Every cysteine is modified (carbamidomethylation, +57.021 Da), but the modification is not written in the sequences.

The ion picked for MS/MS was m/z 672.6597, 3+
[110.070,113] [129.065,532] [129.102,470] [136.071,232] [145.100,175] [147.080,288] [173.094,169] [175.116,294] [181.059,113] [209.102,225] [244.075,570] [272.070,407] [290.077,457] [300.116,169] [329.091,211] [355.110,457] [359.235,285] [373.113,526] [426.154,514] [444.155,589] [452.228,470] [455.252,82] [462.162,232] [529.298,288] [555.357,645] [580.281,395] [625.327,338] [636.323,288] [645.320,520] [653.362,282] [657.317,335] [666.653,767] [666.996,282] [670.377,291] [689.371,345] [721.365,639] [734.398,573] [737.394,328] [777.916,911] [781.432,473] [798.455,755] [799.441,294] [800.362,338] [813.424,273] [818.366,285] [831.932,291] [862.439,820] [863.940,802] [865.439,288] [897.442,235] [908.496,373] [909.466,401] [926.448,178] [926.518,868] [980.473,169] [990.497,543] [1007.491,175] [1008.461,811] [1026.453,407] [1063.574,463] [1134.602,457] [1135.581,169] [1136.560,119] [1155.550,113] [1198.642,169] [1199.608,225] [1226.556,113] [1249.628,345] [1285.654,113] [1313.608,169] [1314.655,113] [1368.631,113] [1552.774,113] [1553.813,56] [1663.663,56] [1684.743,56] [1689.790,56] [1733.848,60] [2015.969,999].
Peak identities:
175.116  y1 +R
359.235  y3 +AL
734.398  y6 +DM[+15.9949]I
862.439  y7 +Q
990.497  y8 +Q
1313.608  y11 +DAH
657.317  y11 2+
721.365  y12 2+ +K
777.916  y13 2+ +L
813.424  y14 2+ +A
863.940  y15 2+ +T
290.077  b2 +EC
462.162  b4 +TA
818.366  b7 +LKD
1026.453  b9 +AH
555.357  y5-CH4SO
1134.602  y10-CH4SO
1249.628  y11-CH4SO
272.070  b2-H2O
373.113  b3-H2O
444.155  b4-H2O
800.362  b7-H2O
1008.461  b9-H2O
666.653  prec-H2O 3+
666.996  prec-NH3 3+
110.070  immonium H
Top hit: ECTALKDAHQQDM[+15.9949]IALR [99%]
PTMs: oxidation on M13 | Formula: C82H138N26O29S2 | Monoisotopic mass: 2014.9564 Da | Precursor mass error: +0.4 ppm | Share of listed intensity explained: 44% | Bonds covered: 11 of 16 | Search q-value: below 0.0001

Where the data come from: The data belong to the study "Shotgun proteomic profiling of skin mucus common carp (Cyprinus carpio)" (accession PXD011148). The biological source of the sample is Cyprinus carpio. The sample: material: skin mucus; treatment: non-exposed control; group: non-exposed control. The peptides come from proteins digested with trypsin. MS instrument: TripleTOF 5600.